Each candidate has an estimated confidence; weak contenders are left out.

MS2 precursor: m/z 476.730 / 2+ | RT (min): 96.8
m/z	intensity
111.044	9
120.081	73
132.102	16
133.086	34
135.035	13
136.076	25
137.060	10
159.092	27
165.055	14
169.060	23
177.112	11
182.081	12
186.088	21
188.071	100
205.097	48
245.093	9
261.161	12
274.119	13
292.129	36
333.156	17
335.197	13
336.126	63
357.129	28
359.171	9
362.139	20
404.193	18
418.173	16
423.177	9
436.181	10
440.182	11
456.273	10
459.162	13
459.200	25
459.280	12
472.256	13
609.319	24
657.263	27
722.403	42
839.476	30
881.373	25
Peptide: GQFALSGSW
Certainty: 0.99
Competing matches: none in contention
Mods: none
Molecular formula: C44H61N11O13
Bonds covered: 6 of 8
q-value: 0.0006
Protein match: Small ribosomal subunit protein RACK1 (RACK1, P63244)
Location: 75-83
Organism: Homo sapiens
Observed mass: 951.445 Da
Fragment ions:
y1 205.097
y2 292.129
y4 436.181
b2 186.088
b3 333.156
b4 404.193
y2-H2O 274.119
y4-H2O 418.173
b2-NH3 169.060
immonium F 120.081
immonium W 159.092

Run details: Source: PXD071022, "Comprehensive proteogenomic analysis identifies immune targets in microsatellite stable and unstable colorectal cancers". Sample organism: Homo sapiens. Experimental condition: material: primary tumor tissue (colon); clinical group: mucinous adenocarcinoma; extract: HLA class I peptides (W6/32 immunoprecipitation). Keep in mind that nobody digested this sample with a protease before measuring it. The mass spectrometer was Orbitrap Ascend.